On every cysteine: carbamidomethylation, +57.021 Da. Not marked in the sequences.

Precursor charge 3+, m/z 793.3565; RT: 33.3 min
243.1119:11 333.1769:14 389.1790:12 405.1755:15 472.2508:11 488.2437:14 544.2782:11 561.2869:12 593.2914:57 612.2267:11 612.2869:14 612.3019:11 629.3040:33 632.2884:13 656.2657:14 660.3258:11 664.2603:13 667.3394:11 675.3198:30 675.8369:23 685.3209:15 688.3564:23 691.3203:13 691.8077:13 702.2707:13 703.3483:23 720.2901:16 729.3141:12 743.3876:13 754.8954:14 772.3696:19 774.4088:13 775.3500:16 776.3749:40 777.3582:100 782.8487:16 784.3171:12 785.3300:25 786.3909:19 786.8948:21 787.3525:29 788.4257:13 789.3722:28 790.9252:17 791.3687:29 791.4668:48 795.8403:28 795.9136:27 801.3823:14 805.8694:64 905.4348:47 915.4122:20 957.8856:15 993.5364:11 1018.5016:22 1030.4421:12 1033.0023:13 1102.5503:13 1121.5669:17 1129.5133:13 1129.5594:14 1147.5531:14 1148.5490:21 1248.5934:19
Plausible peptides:
1) TAENNGDVTQNSNQVMNDIGEK, probability 0.90
Modifications: none
Molecular formula: C93H152N30O41S
Calculated monoisotopic mass: 2377.0452 Da
Intensity explained: 17%
Bond coverage: 8 of 21
Neutral mass: 2377.048 Da
Order not fixed by the main ion series: T1-D7, T9-Q10, N11-S12, N13-Q14, V15-M16, D18-I19, G20-K22
What each peak is:
y3 333.18
y5 561.29
y6 675.32
y8 905.43
y10 1147.55
y14++ 789.37
b7 702.27
b10 1030.44
y10-H2O 1129.51
b8-NH3 784.32
prec-H2O+++ 787.35

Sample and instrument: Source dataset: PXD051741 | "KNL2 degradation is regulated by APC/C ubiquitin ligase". Material from Arabidopsis thaliana was analysed. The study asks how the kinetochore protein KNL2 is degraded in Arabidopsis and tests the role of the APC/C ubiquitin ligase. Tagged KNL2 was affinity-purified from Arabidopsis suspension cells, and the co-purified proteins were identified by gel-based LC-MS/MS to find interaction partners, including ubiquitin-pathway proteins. Sample conditions: extract: IgG bead affinity purification, in-gel tryptic digest. Enzymatic digestion was performed using trypsin. Instrument used: maXis.